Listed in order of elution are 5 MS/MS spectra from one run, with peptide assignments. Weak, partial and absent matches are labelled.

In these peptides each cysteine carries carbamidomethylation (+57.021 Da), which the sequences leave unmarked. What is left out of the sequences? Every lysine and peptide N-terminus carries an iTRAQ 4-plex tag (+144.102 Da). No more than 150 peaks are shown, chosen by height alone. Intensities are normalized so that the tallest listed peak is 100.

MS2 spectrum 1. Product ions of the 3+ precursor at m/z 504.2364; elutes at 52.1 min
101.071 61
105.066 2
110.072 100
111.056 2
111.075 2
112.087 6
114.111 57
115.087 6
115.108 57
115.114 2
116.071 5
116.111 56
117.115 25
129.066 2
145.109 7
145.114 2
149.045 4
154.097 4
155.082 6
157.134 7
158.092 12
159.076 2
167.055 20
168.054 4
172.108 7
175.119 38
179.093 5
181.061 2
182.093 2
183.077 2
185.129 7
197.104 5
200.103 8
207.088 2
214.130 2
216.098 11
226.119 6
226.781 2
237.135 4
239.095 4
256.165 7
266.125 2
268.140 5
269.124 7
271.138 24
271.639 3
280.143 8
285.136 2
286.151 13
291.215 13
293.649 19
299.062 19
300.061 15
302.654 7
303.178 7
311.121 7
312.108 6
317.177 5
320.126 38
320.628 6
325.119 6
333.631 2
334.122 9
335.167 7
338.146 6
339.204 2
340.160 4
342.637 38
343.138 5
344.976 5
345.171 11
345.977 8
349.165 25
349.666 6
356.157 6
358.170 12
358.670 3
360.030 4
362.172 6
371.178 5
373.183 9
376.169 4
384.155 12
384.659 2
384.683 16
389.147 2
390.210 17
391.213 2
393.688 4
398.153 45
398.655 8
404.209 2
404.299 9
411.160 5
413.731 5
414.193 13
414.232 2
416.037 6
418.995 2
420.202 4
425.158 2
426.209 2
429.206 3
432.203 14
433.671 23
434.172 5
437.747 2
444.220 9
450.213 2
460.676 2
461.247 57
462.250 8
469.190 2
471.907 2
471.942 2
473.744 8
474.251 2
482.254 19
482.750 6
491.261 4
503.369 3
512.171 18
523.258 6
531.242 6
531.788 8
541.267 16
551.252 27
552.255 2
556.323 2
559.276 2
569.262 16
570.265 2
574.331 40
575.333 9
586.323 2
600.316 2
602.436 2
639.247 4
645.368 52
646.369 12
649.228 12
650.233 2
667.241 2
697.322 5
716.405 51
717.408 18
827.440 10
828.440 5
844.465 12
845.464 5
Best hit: S(ph)MSHQAAIASQR [very strong]
Modified residues: phosphorylation on S1 | Neutral mass: 1509.687 Da
Peak identities: [(175.119, "y1+"), (303.178, "y2+"), (390.210, "y3+"), (461.247, "y4+"), (574.331, "y5+"), (645.368, "y6+"), (716.405, "y7+"), (844.465, "y8+"), (491.261, "y9++"), (312.108, "b1+"), (667.241, "b4+"), (334.122, "b4++"), (398.153, "b5++"), (433.671, "b6++"), (469.190, "b7++"), (158.092, "y1-NH3+"), (286.151, "y2-NH3+"), (373.183, "y3-NH3+"), (444.220, "y4-NH3+"), (556.323, "y5-H2O+"), (827.440, "y8-NH3+"), (413.731, "y8-H2O++"), (345.171, "b2-H3PO4+"), (432.203, "b3-H3PO4+"), (512.171, "b3-H2O+"), (569.262, "b4-H3PO4+"), (649.228, "b4-H2O+"), (285.136, "b4-H3PO4++"), (325.119, "b4-H2O++"), (697.322, "b5-H3PO4+"), (349.165, "b5-H3PO4++"), (389.147, "b5-H2O++"), (384.683, "b6-H3PO4++"), (425.158, "b6-NH3++"), (420.202, "b7-H3PO4++"), (460.676, "b7-NH3++"), (639.247, "a4+"), (157.134, "int AI-CO"), (159.076, "int AS"), (172.108, "int QA-CO"), (185.129, "int AI"), (200.103, "int QA"), (216.098, "int SQ"), (256.165, "int AAI"), (266.125, "int HQ"), (271.138, "int QAA"), (101.071, "imm Q"), (110.072, "imm H"), (112.087, "imm R-NH3"), (145.109, "whole tag"), (114.111, "tag reporter"), (115.108, "tag reporter"), (115.114, "tag reporter"), (116.111, "tag reporter"), (117.115, "tag reporter"), (111.075, "imm H isotope"), (349.666, "b5-H3PO4++ isotope"), (391.213, "y3+ isotope"), (398.655, "b5++ isotope"), (414.232, "y8-H2O++ isotope"), (434.172, "b6++ isotope"), (462.250, "y4+ isotope"), (570.265, "b4-H3PO4+ isotope"), (575.333, "y5+ isotope"), (646.369, "y6+ isotope"), (650.233, "b4-H2O+ isotope"), (717.408, "y7+ isotope"), (828.440, "y8-NH3+ isotope"), (845.464, "y8+ isotope")]

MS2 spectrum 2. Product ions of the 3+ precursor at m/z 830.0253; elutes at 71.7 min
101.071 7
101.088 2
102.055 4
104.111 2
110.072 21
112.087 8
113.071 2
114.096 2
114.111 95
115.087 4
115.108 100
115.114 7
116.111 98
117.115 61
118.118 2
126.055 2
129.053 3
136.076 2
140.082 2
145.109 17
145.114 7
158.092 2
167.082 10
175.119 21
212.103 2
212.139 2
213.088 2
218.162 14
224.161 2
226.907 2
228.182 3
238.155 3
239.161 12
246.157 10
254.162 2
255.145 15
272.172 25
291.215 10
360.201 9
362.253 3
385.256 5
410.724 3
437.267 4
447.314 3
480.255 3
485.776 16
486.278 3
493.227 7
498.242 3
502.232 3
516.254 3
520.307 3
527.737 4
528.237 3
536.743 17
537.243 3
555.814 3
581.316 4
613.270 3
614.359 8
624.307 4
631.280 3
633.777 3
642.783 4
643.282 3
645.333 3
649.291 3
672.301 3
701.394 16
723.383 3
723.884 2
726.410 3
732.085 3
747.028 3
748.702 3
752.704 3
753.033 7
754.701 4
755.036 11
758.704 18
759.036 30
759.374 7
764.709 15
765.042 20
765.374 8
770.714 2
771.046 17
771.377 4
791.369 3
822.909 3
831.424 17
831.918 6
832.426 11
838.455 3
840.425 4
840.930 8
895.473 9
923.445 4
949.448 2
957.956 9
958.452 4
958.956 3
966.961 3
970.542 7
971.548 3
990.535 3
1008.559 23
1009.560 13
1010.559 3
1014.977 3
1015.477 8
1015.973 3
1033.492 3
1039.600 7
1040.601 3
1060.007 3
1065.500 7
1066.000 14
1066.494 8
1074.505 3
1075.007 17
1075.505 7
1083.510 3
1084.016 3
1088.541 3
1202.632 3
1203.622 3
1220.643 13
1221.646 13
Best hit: TNSSDS(ph)ERS(ph)PDLGHSTQIPR [strong]; or TNSS(ph)DSERS(ph)PDLGHSTQIPR [very weak]
The peaks do not settle the modification site.
Modified residues: phosphorylation on S6 and phosphorylation on S9 | Neutral mass: 2487.054 Da
Peak identities (best match): [(175.119, "y1+"), (272.172, "y2+"), (385.256, "y3+"), (614.359, "y5+"), (701.394, "y6+"), (838.455, "y7+"), (895.473, "y8+"), (1008.559, "y9+"), (1220.643, "y11+"), (246.157, "b1+"), (360.201, "b2+"), (649.291, "b5+"), (158.092, "y1-NH3+"), (254.162, "y2-H2O+"), (255.145, "y2-NH3+"), (410.724, "y7-H2O++"), (1202.632, "y11-H2O+"), (1203.622, "y11-NH3+"), (645.333, "y12-H3PO4++"), (723.383, "y13-H3PO4++"), (516.254, "b4-H2O+"), (631.280, "b5-H2O+"), (502.232, "b8-H3PO4++"), (218.162, "a1+"), (101.071, "imm Q"), (102.055, "imm E"), (110.072, "imm H"), (112.087, "imm R-NH3"), (145.109, "whole tag"), (114.111, "tag reporter"), (115.108, "tag reporter"), (115.114, "tag reporter"), (116.111, "tag reporter"), (117.115, "tag reporter"), (118.118, "tag reporter isotope"), (723.884, "y13-H3PO4++ isotope"), (1009.560, "y9+ isotope"), (1010.559, "y9+ 2nd isotope"), (1221.646, "y11+ isotope")]

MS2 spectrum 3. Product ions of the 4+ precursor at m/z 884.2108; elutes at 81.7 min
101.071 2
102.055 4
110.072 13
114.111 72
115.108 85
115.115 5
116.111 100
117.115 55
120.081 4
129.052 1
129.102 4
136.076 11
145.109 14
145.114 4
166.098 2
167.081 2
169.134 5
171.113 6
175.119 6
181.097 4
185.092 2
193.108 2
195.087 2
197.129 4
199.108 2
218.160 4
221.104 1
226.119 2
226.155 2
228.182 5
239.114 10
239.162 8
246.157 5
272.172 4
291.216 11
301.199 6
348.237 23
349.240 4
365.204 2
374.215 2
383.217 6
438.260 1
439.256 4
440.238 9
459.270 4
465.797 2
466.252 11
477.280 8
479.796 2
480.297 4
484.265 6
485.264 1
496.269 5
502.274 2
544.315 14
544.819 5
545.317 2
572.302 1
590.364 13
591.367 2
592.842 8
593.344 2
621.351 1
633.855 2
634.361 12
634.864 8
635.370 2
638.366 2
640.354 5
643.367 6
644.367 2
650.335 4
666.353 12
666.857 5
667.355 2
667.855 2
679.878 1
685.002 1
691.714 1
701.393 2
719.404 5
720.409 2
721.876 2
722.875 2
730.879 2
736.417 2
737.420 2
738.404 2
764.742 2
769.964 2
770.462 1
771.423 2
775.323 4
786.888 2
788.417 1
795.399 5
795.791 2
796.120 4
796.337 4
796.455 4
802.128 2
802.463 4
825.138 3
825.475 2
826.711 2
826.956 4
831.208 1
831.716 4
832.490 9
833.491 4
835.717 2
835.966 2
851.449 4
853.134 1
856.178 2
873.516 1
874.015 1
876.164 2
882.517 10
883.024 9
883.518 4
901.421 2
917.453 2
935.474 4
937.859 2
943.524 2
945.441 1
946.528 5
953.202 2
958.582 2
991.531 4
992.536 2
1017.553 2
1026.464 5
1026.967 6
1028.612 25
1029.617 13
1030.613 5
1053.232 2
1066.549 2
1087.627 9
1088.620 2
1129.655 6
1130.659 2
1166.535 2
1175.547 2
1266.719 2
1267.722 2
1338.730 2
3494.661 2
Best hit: THTPS(ph)PTSPKSNS(ph)PQKHTPVLELEGK [moderate]; or THTPSPTS(ph)PKSNS(ph)PQKHTPVLELEGK [very weak]; or THTPS(ph)PTSPKS(ph)NSPQKHTPVLELEGK [very weak]
The peaks do not settle the modification site.
Neutral mass: 3532.814 Da
Peak identities (best match): [(291.216, "y1+"), (348.237, "y2+"), (477.280, "y3+"), (590.364, "y4+"), (719.404, "y5+"), (832.490, "y6+"), (1028.612, "y8+"), (1129.655, "y9+"), (1266.719, "y10+"), (769.964, "y11++"), (882.517, "y13++"), (1066.549, "y16++"), (246.157, "b1+"), (383.217, "b2+"), (484.265, "b3+"), (459.270, "y3-H2O+"), (701.393, "y5-H2O+"), (873.516, "y13-H2O++"), (365.204, "b2-H2O+"), (466.252, "b3-H2O+"), (650.335, "b5-H3PO4+"), (935.474, "b8-H3PO4+"), (218.160, "a1+"), (439.256, "int PVLE"), (485.264, "int LELE"), (101.071, "imm Q"), (102.055, "imm E"), (110.072, "imm H"), (145.109, "whole tag"), (114.111, "tag reporter"), (115.108, "tag reporter"), (115.115, "tag reporter"), (116.111, "tag reporter"), (117.115, "tag reporter"), (349.240, "y2+ isotope"), (591.367, "y4+ isotope"), (720.409, "y5+ isotope"), (770.462, "y11++ isotope"), (833.491, "y6+ isotope"), (874.015, "y13-H2O++ isotope"), (883.024, "y13++ isotope"), (883.518, "y13++ 2nd isotope"), (1029.617, "y8+ isotope"), (1030.613, "y8+ 2nd isotope"), (1130.659, "y9+ isotope"), (1267.722, "y10+ isotope")]

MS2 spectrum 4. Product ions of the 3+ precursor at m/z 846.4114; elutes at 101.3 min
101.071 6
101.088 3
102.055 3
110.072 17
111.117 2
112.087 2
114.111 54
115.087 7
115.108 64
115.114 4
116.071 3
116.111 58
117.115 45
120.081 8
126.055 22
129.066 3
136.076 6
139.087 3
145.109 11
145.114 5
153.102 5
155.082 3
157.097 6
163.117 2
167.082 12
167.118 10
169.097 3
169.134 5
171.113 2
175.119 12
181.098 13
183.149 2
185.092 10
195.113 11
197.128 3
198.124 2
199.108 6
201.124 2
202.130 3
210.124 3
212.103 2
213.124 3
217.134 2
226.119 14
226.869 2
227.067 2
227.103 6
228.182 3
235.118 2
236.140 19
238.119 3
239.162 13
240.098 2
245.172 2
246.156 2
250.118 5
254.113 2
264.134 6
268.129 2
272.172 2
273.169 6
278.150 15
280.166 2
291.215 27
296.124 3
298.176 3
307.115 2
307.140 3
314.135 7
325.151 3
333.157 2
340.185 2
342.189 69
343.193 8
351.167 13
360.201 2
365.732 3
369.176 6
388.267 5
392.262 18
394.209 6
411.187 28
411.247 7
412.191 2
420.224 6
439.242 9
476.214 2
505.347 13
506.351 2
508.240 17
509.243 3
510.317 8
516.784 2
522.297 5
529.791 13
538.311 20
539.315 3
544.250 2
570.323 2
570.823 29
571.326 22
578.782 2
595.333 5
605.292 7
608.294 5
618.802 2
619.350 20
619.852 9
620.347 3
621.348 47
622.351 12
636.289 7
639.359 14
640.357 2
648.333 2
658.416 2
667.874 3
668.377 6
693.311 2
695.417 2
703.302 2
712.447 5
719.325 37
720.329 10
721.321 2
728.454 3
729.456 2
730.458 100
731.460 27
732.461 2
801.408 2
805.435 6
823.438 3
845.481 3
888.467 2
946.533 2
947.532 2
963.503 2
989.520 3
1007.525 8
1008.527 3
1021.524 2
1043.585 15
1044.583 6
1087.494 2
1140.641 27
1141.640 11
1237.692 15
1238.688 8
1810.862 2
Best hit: GAS(ph)PVTPSTT(ph)PPPPTDPQLTK [moderate]; or GAS(ph)PVTPST(ph)TPPPPTDPQLTK [very weak]
The peaks do not settle the modification site.
Neutral mass: 2536.212 Da
Peak identities (best match): [(291.215, "y1+"), (392.262, "y2+"), (505.347, "y3+"), (730.458, "y5+"), (365.732, "y5++"), (946.533, "y7+"), (1043.585, "y8+"), (522.297, "y8++"), (1140.641, "y9+"), (570.823, "y9++"), (1237.692, "y10+"), (619.350, "y10++"), (667.874, "y11++"), (202.130, "b1+"), (273.169, "b2+"), (636.289, "b5+"), (712.447, "y5-H2O+"), (342.189, "b3-H3PO4+"), (439.242, "b4-H3PO4+"), (538.311, "b5-H3PO4+"), (639.359, "b6-H3PO4+"), (719.325, "b6-H2O+"), (823.438, "b8-H3PO4+"), (245.172, "a2+"), (608.294, "a5+"), (157.097, "int PS-CO"), (167.082, "int PS-H2O"), (167.118, "int PP-CO"), (169.134, "int PV-CO"), (171.113, "int TP-CO"), (181.098, "int TP-H2O"), (185.092, "int PS"), (195.113, "int PP"), (197.128, "int PV"), (198.124, "int PQ-CO"), (199.108, "int TP"), (201.124, "int VT"), (226.119, "int PQ"), (280.166, "int PVT-H2O"), (296.124, "int PTD-H2O"), (298.176, "int PVT"), (314.135, "int PTD"), (411.187, "int PPTD"), (508.240, "int PPPTD"), (605.292, "int PPPPTD"), (101.071, "imm Q"), (145.109, "whole tag"), (114.111, "tag reporter"), (115.108, "tag reporter"), (115.114, "tag reporter"), (116.111, "tag reporter"), (117.115, "tag reporter"), (343.193, "b3-H3PO4+ isotope"), (412.191, "int PPTD isotope"), (506.351, "y3+ isotope"), (509.243, "int PPPTD isotope"), (539.315, "b5-H3PO4+ isotope"), (571.326, "y9++ isotope"), (619.852, "y10++ isotope"), (640.357, "b6-H3PO4+ isotope"), (720.329, "b6-H2O+ isotope"), (731.460, "y5+ isotope"), (732.461, "y5+ 2nd isotope"), (1044.583, "y8+ isotope"), (1141.640, "y9+ isotope"), (1238.688, "y10+ isotope")]

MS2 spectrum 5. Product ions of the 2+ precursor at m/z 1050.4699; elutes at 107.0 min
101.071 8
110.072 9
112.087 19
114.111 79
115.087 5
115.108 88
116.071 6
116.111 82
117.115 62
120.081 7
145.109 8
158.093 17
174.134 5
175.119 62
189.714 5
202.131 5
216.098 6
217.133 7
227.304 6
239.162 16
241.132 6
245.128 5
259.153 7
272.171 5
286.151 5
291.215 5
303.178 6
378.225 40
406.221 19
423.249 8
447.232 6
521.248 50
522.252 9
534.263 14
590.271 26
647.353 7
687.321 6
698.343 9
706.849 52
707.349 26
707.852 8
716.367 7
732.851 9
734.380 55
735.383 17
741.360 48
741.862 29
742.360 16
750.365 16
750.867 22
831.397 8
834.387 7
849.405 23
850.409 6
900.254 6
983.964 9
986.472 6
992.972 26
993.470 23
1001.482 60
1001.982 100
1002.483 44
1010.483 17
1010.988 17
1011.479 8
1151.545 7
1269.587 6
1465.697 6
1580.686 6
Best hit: GGFDS(ph)PFYRDSLSGSQR [very strong]
Modified residues: phosphorylation on S5 | Neutral mass: 2098.925 Da
Peak identities: [(175.119, "y1+"), (303.178, "y2+"), (447.232, "y4+"), (534.263, "y5+"), (647.353, "y6+"), (734.380, "y7+"), (849.405, "y8+"), (706.849, "y12++"), (202.131, "b1+"), (259.153, "b2+"), (406.221, "b3+"), (521.248, "b4+"), (158.093, "y1-NH3+"), (286.151, "y2-NH3+"), (716.367, "y7-H2O+"), (831.397, "y8-H2O+"), (1151.545, "y10-NH3+"), (698.343, "y12-NH3++"), (741.360, "y13-H3PO4++"), (590.271, "b5-H3PO4+"), (687.321, "b6-H3PO4+"), (834.387, "b7-H3PO4+"), (174.134, "a1+"), (378.225, "a3+"), (1001.482, "parent-H3PO4++"), (216.098, "int SQ"), (217.133, "int PF-CO"), (245.128, "int PF"), (101.071, "imm Q"), (112.087, "imm R-NH3"), (120.081, "imm F"), (145.109, "whole tag"), (114.111, "tag reporter"), (115.108, "tag reporter"), (116.111, "tag reporter"), (117.115, "tag reporter"), (522.252, "b4+ isotope"), (707.349, "y12++ isotope"), (707.852, "y12++ 2nd isotope"), (735.383, "y7+ isotope"), (741.862, "y13-H3PO4++ isotope"), (742.360, "y13-H3PO4++ 2nd isotope"), (850.409, "y8+ isotope"), (1001.982, "parent-H3PO4++ isotope"), (1002.483, "parent-H3PO4++ 2nd isotope")]

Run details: Organism: Mus musculus. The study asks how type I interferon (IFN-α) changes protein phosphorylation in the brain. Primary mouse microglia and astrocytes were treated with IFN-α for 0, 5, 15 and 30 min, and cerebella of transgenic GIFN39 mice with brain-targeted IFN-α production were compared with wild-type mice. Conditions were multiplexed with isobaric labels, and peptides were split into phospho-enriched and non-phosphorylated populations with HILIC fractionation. Sample details: material: primary astrocytes; extract: singly phosphorylated peptides; fraction: 2. Digestion of the proteins employed trypsin. The measurements were made on Q Exactive.